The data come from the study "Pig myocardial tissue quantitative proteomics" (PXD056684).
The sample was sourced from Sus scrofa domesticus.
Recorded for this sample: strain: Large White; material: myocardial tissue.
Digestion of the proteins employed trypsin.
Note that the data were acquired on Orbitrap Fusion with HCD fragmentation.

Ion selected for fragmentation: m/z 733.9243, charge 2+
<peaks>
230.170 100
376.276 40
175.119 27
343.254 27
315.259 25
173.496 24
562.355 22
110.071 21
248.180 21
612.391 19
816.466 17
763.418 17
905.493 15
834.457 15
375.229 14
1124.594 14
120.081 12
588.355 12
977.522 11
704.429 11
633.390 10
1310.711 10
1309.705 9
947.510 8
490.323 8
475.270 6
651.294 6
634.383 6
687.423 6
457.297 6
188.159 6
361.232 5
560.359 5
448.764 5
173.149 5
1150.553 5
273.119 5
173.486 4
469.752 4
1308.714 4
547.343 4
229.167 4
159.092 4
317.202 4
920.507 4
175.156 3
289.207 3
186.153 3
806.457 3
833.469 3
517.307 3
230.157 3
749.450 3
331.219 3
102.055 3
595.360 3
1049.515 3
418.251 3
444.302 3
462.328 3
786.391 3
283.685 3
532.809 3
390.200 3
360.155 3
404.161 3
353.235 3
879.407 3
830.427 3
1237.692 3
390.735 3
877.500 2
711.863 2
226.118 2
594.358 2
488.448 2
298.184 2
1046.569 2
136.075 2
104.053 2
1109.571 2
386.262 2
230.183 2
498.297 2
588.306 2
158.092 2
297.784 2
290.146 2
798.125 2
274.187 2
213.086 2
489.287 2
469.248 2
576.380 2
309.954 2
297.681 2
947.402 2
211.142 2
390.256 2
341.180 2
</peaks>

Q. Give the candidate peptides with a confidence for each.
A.
#1 (+229.16)-IFGSEAAWK(+229.16): 0.99

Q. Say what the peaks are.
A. y1 at 376.276 | y2 at 562.355 | y3 at 633.390 | y4 at 704.429 | y5 at 833.469 | y6 at 920.507 | y7 at 977.522 | y8 at 1124.594 | b1 at 343.254 | b2 at 490.323 | b3 at 547.343 | b5 at 763.418 | b6 at 834.457 | b7 at 905.493 | a1 at 315.259 | a2 at 462.328 | a6 at 806.457 | a7 at 877.500 | imm E at 102.055 | imm F at 120.081 | imm W at 159.092 | tag ion at 230.170
Looks chimeric with: (+229.16)-STGIVEMVMDR (2+), giving y1 at 175.119 | y2 at 290.146 | b2 at 418.251 | b3 at 475.270 | b4 at 588.355 | y5 at 651.294 | b5 at 687.423 | b6 at 816.466 | y7 at 879.407 | b7 at 947.510 | b8 at 1046.569 | y9 at 1049.515 | y10 at 1150.553